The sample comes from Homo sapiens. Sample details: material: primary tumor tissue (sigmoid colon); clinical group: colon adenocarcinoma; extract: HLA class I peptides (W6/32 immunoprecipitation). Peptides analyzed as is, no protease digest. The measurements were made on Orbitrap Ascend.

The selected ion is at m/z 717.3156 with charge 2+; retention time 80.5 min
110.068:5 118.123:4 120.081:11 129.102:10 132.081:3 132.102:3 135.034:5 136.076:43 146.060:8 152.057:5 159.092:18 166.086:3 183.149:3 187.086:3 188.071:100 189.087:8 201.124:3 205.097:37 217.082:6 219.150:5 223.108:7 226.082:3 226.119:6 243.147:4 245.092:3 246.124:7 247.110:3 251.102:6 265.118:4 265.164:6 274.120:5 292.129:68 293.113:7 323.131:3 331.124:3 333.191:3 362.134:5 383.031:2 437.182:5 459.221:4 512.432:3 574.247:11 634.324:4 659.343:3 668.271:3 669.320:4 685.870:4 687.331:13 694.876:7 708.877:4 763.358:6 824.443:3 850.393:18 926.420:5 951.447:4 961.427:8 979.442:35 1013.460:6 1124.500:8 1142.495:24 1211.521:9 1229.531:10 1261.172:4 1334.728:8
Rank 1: SENKDLYEYSW (near certain)
Chemical formula: C65H88N14O23 | Species: Homo sapiens | Observed mass: 1432.617 Da
Annotated peaks: imm Y 136.076 | imm W 159.092 | y1-H2O 187.086 | a2 189.087 | y1 205.097 | b2 217.082 | int YS-CO 223.108 | int NK 243.147 | int YS 251.102 | int YE-CO 265.118 | y2-H2O 274.120 | y2 292.129 | int YE 293.113 | b3 331.124 | y3-H2O 437.182 | b4 459.221 | b5 574.247 | b6-H2O 669.320 | b6 687.331 | b7 850.393 | a8 951.447 | b8-H2O 961.427 | b8 979.442 | b9-H2O 1124.500 | b9 1142.495 | b10-H2O 1211.521 | b10 1229.531